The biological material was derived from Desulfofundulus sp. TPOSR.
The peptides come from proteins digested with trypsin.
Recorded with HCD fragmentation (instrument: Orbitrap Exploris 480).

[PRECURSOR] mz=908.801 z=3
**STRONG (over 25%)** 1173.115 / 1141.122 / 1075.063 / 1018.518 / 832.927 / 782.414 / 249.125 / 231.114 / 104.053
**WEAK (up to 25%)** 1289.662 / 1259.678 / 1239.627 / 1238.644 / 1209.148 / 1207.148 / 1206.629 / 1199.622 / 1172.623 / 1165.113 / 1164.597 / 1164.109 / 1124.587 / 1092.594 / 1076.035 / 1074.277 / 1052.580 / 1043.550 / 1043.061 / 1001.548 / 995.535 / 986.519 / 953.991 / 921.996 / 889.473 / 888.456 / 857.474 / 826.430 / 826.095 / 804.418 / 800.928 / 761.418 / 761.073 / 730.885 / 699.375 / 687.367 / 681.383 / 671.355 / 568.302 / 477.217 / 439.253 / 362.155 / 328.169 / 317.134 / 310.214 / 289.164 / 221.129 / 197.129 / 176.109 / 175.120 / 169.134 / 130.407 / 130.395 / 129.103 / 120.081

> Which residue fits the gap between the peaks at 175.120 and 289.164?
The gap is 114.044, which matches asparagine (N), residue mass 114.043.

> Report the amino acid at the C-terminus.
Residue: arginine (R).

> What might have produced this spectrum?
FTMPVLEELGFSPERIIM(+15.99)SLENR 99%

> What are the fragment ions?
y1: 175.120
y2: 289.164
y11(2+): 687.367
y12(2+): 730.885
y13(2+): 804.418
y14(2+): 832.927
y15(2+): 889.473
y16(2+): 953.991
y17(2+): 1018.518
y18(2+): 1075.063
y19(2+): 1124.587
y20(2+): 1173.115
y20(3+): 782.414
y21(2+): 1238.644
y21(3+): 826.095
b2: 249.125
b4: 477.217
y14-64(2+): 800.928
y15-64(2+): 857.474
y16-64(2+): 921.996
y17-64(2+): 986.519
y18-64(2+): 1043.061
y19-64(2+): 1092.594
y20-64(2+): 1141.122
y20-18(2+): 1164.109
y20-17(2+): 1164.597
b2-18: 231.114
b3-18: 362.155
b6-18: 671.355
a2: 221.129
int(PV-28): 169.134
int(PV): 197.129
int(PVL): 310.214
int(MPV): 328.169
int(PVLEE): 568.302
int(PVLEEL): 681.383
immonium M: 104.053
immonium F: 120.081